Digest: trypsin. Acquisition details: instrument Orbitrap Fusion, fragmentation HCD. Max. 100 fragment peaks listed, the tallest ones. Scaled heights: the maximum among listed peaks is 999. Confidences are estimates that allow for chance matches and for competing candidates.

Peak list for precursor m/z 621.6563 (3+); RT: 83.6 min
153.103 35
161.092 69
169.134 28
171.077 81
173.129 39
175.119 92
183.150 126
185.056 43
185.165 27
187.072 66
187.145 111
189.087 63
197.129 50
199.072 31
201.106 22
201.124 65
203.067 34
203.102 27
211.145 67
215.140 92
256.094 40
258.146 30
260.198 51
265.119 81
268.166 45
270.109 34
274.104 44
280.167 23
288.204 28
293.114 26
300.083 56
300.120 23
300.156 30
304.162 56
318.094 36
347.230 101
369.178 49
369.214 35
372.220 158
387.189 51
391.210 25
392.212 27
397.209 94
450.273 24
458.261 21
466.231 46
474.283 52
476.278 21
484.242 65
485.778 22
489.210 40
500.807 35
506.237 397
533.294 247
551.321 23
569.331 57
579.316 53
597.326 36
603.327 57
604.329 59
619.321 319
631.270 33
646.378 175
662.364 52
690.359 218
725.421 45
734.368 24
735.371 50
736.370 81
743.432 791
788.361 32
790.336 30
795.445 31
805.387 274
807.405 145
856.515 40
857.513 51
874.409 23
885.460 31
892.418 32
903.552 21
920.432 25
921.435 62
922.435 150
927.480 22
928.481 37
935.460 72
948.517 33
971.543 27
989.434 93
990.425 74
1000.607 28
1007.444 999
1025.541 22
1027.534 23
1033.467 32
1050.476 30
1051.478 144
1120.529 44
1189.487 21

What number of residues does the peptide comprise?
It contains 17 residues.

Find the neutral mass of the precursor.
1861.947 Da, the result of (m/z minus 1.00728) times 3.

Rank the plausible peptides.
RYADLADSDIPLGESLK
How sure: 0.99

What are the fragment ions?
173.129  internal SL-CO
183.150  internal IP-CO
185.056  internal DS-H2O
187.072  internal AD
201.124  internal SL
203.067  internal DS
211.145  internal IP
256.094  internal ADS-H2O
258.146  y5-H2O(2+)
260.198  y2
268.166  internal PLG
274.104  internal ADS
300.083  internal DSD-H2O
300.156  internal ADL
318.094  internal DSD
347.230  y3
372.220  y7(2+)
387.189  internal LADS
391.210  b3
397.209  internal PLGE
458.261  y4-H2O
484.242  internal PLGES
489.210  b4-NH3
506.237  b4
533.294  y5
597.326  internal PLGESL
619.321  b5
646.378  y6
662.364  a6
690.359  b6
725.421  y7-H2O
743.432  y7
788.361  b7-NH3
805.387  b7
856.515  y8
874.409  b8-H2O
892.418  b8
971.543  y9
989.434  b9-H2O
990.425  b9-NH3
1007.444  b9
1120.529  b10

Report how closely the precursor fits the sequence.
Compared with the calculated m/z (621.6547), the error amounts to +2.6 ppm.

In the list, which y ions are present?
y2, y3, y5, y6, y7, y8 and y9.